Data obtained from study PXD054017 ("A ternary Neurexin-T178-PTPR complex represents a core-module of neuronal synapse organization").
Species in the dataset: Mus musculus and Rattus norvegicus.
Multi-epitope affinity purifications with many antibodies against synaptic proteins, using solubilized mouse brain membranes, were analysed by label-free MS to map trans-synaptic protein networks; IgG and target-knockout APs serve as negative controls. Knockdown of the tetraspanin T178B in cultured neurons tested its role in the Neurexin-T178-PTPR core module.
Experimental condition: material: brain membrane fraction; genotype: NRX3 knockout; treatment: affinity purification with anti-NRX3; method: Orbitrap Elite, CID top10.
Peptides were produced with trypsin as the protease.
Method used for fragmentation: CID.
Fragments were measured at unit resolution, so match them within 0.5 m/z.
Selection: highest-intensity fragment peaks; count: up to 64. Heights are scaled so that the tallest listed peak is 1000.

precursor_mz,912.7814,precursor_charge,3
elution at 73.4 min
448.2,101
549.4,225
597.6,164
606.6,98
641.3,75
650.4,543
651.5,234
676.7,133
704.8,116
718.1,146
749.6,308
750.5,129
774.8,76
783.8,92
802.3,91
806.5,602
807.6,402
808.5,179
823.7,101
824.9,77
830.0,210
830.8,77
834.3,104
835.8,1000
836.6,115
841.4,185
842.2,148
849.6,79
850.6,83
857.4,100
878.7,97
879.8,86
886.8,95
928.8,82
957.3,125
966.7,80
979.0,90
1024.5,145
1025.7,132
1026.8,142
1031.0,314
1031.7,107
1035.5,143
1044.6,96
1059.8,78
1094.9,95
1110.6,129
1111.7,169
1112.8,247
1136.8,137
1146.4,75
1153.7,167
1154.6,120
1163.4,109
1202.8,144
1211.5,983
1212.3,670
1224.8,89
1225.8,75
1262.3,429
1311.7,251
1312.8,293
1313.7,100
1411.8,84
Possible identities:
#1 LTTPTYGDLNHLVSAT(fo)MSGVTTC(cam)LR: favoured, 75%
#2 LTTPTYGDLNHLVSATMS(fo)GVTTC(cam)LR: outside chance, 10%
#3 LTTPTYGDLNHLVS(fo)ATMSGVTTC(cam)LR: outside chance, 5%
Peaks accounted for for the leading candidate: 448.2 (y3), 549.4 (y4), 650.4 (y5), 651.5 (y5 iso1), 749.6 (y6), 750.5 (y6 iso1), 806.5 (y7), 807.6 (y7 iso1), 849.6 (b8), 957.3 (b18-H2O++), 1024.5 (y9), 1094.9 (b21++), 1153.7 (y10), 1154.6 (y10 iso1), 1211.5 (y22++), 1224.8 (y11), 1225.8 (y11 iso1), 1311.7 (y12)